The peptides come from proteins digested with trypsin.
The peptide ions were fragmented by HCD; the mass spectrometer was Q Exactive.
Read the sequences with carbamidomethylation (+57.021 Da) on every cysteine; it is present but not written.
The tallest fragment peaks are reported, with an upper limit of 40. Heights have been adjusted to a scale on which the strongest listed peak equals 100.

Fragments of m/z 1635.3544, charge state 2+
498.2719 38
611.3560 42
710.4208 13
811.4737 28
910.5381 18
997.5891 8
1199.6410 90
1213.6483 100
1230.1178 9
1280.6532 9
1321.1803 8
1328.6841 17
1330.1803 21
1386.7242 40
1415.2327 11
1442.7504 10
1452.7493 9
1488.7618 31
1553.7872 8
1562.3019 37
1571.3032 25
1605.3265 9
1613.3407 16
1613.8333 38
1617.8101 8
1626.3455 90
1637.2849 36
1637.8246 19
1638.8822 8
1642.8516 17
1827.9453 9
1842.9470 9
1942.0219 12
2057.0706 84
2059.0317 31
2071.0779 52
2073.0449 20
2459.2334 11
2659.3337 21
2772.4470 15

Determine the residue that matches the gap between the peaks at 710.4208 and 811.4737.
The difference is 101.0529, which corresponds to threonine (T), residue mass 101.0477.

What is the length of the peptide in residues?
Its length is 32 residues.

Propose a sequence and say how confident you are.
KRTGPAATTLSDTAAAESLVDSSEVTVIGFFK 99%

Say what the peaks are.
1213.6483 -> y11, 1626.3455 -> parent-H2O^2, 1199.6410 -> b12, 2057.0706 -> b21, 2071.0779 -> y20, 611.3560 -> b6, 1386.7242 -> b28^2, 498.2719 -> y4, 1562.3019 -> b31^2, 1488.7618 -> b30^2, 811.4737 -> y7, 1571.3032 -> y31^2, 1330.1803 -> b27^2, 2659.3337 -> b27, 910.5381 -> y8, 1642.8516 -> b17, 1328.6841 -> y12, 2772.4470 -> b28, 710.4208 -> y6, 1942.0219 -> b20, 1415.2327 -> b29^2, 2459.2334 -> b25, 1442.7504 -> b15, 1230.1178 -> b25^2, 1842.9470 -> b19, 1280.6532 -> b26^2, 1827.9453 -> y17, 1553.7872 -> b31-NH3^2, 1321.1803 -> b27-H2O^2, 997.5891 -> b10

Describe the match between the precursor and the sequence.
m/z (calc) = 1635.3486; error = +3.5 ppm.

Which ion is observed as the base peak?
Peak at m/z 1213.6483, assigned y11: the last 11 residues (SSEVTVIGFFK), charge 1+.